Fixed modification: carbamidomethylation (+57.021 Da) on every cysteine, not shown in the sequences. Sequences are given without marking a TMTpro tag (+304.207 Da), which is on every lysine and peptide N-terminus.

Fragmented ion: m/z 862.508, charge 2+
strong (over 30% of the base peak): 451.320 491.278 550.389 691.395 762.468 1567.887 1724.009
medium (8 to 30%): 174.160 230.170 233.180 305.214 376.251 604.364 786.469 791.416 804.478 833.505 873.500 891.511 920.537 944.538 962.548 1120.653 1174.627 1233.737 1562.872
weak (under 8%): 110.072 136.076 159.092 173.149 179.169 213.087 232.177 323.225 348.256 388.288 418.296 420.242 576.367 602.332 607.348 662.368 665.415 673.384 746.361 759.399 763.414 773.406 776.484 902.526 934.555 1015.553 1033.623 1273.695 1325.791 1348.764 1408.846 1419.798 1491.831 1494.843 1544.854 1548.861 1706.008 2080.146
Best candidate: ADISISAPDVK
Assignment confidence: confident, 99%
Matched intensity: 75%
Cleavages seen: 10 of 10
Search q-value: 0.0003
From protein: Protein AHNAK2 isoform X1 (AHNAK2, A0A9F5IB33)
Residues: 1873-1883
Neutral mass: 1723.001 Da
Residues the ladder does not order: none
Fragment ions: 213.087 PD internal; 305.214 cleaved tag; 348.256 a1; 376.251 b1; 451.320 y1; 491.278 b2; 550.389 y2; 576.367 a3; 604.364 b3; 665.415 y3; 673.384 b4-H2O; 691.395 b4; 762.468 y4; 776.484 a5; 786.469 b5-H2O; 804.478 b5; 833.505 y5; 873.500 b6-H2O; 891.511 b6; 902.526 y6-H2O; 920.537 y6; 934.555 a7; 944.538 b7-H2O; 962.548 b7; 1033.623 y7; 1120.653 y8; 1174.627 b9; 1233.737 y9; 1273.695 b10; 1348.764 y10; 1724.009 precursor

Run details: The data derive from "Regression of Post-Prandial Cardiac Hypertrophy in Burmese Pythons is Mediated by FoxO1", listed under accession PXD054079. Sample organism: Python bivittatus. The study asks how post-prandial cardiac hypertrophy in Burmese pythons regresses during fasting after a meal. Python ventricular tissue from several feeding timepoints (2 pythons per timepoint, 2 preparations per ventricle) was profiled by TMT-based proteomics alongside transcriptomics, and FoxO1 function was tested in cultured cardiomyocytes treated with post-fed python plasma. Sample details: material: heart ventricle tissue; mixed: pooled feeding timepoints (TMT multiplex). Protease used: trypsin. Measurements were performed with Q Exactive HF-X as the instrument. Where isotope peaks gave a fragment's charge, it was converted to its singly charged m/z.